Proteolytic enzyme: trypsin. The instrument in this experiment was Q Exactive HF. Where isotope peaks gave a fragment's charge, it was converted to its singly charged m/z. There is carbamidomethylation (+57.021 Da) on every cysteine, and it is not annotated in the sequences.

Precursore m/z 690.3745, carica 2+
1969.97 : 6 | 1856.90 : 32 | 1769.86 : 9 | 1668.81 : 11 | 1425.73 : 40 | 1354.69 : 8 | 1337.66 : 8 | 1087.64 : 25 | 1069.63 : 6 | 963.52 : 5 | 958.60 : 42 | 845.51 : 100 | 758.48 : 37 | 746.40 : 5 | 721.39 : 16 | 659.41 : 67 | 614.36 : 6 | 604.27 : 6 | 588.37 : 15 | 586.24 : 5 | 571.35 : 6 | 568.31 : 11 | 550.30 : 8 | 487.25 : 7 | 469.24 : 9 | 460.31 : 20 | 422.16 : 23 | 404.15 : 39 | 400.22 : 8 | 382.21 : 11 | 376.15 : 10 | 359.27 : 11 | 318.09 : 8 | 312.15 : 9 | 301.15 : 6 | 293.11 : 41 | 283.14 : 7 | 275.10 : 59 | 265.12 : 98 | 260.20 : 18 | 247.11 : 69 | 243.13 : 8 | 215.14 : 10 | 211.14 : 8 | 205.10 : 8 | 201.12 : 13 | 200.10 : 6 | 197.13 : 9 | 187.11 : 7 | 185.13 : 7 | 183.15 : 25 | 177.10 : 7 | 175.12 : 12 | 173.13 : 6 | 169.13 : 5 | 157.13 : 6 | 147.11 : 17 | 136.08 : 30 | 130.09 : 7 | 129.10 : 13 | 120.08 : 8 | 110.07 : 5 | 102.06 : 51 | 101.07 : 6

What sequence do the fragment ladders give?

With m/z 690.3745 and charge 2+, the precursor has a neutral mass of 1378.734 Da.

We read the y series from the C-terminus, starting from water plus a proton (19.018):
y1 147.11: +128.09 = K
y2 260.20: +113.09 = L/I
y3 359.27: +99.07 = V
y4 460.31: +101.04 = T
y5 588.37: +128.06 = Q
y6 659.41: +71.04 = A
y7 758.48: +99.07 = V
y8 845.51: +87.03 = S
y9 958.60: +113.09 = L/I
y10 1087.64: +129.04 = E
From the final y ion to the full peptide (MH+): 292.10 = a gap that could be E + Y

Stepping through the b ions from the N-terminus, beginning from a proton (1.007):
b2 293.11: +292.10 = a gap that could be E + Y
b3 422.16: +129.05 = E

The steps fix [292.10]ELSVAQTVLK, where a mass stands for residues that they leave open. L stands for leucine or isoleucine, which have the same mass.

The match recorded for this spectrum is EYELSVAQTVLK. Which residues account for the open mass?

292.10 = EY (calculated 292.106)
Its calculated mass is 1378.734 Da, and the precursor gives 1378.734.

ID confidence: 99%
Fragment annotation: 101.07 = immonium Q; 102.06 = a1; 129.10 = y1-H2O; 130.09 = y1-NH3; 136.08 = immonium Y; 147.11 = y1; 173.13 = internal LS-CO; 187.11 = internal SV; 200.10 = internal AQ; 201.12 = internal LS; 215.14 = internal EL-CO; 243.13 = internal EL; 260.20 = y2; 265.12 = a2; 275.10 = b2-H2O; 283.14 = internal AQT-H2O; 293.11 = b2; 301.15 = internal AQT; 359.27 = y3; 400.22 = internal VAQT; 404.15 = b3-H2O; 422.16 = b3; 460.31 = y4; 571.35 = y5-NH3; 588.37 = y5; 604.27 = b5-H2O; 659.41 = y6; 758.48 = y7; 845.51 = y8; 958.60 = y9; 1069.63 = y10-H2O; 1087.64 = y10